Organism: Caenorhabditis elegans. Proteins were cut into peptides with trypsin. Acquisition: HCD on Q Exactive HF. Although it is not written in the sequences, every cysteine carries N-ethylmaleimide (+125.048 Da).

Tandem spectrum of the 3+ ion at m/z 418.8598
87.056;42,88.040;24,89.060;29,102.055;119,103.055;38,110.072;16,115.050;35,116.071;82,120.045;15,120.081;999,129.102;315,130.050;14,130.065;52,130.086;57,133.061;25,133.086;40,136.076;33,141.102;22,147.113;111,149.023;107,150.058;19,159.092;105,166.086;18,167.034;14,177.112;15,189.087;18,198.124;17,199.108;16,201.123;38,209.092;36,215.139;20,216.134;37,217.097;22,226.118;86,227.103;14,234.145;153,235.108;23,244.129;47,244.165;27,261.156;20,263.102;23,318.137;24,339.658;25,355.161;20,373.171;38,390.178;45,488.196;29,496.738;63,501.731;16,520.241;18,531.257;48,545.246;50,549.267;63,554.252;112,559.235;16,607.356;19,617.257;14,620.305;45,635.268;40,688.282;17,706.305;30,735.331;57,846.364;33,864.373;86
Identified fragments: 147.113 = y1 +K, 234.145 = y2 +S, 549.267 = y4 +EW, 620.305 = y5 +A, 735.331 = y6 +D, 864.373 = y7 +E, 496.738 = y8²⁺ +K, 554.252 = y9²⁺ +D, 263.102 = b2 +FD, 520.241 = b4 +KE, 635.268 = b5 +D, 318.137 = b5²⁺, 706.305 = b6 +A, 129.102 = y1-H2O, 130.086 = y1-NH3, 216.134 = y2-H2O, 531.257 = y4-H2O, 846.364 = y7-H2O, 545.246 = y9-H2O²⁺, 617.257 = b5-H2O, 235.108 = a2, 244.129 = int. DK, 355.161 = int. DKE-H2O, 373.171 = int. DKE, 488.196 = int. DKED, 88.040 = immonium D, 102.055 = immonium E, 120.081 = immonium F, 159.092 = immonium W
Top candidate: FDKEDAEWSK
Probability correct: 99%
Mods: none; Precursor mass error: +0.9 ppm; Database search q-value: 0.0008; Neutral mass: 1253.558 Da; Residues whose order the peaks leave open: E7-W8